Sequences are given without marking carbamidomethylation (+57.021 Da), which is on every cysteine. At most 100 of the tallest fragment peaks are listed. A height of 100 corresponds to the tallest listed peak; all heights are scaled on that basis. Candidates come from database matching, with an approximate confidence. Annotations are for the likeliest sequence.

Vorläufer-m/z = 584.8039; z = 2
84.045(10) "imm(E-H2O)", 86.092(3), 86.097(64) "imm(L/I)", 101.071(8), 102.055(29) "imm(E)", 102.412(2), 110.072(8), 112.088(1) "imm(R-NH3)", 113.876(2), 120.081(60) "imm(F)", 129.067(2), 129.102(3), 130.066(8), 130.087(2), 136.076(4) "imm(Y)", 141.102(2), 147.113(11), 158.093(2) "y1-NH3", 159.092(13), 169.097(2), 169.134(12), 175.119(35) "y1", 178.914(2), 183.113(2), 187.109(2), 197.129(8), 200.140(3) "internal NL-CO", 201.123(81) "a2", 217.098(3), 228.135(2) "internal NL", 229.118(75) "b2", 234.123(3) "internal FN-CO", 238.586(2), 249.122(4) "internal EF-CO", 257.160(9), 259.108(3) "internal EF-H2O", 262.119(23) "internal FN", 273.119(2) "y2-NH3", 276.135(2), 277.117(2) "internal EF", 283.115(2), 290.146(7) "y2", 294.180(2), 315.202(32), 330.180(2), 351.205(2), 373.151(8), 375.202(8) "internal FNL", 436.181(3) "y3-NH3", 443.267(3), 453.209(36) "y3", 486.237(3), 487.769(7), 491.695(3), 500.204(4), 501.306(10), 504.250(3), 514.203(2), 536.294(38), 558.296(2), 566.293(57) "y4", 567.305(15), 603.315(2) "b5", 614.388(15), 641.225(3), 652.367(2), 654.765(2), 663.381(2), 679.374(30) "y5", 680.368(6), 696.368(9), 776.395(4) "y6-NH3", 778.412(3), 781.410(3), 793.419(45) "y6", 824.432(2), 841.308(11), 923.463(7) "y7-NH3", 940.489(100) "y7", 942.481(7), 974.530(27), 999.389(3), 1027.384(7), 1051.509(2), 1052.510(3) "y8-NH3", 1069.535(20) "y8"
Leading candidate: VEFNLLYDR
Confidence: 99%
Also possible: none close
Mass error: +0.7 ppm
Matched intensity: 67%
Source protein: Oxygen-dependent coproporphyrinogen-III oxidase, mitochondrial (CPOX, P36551)
Taxon: Homo sapiens
Observed mass: 1167.593 Da

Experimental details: Biological source: Homo sapiens. Sample details: run type: fraction series; strain: Hep3B; material: cells; health: hepatocellular carcinoma; method: Q Exactive, data-dependent LC-MS/MS; fraction: fraction 7. The data were collected using HCD fragmentation.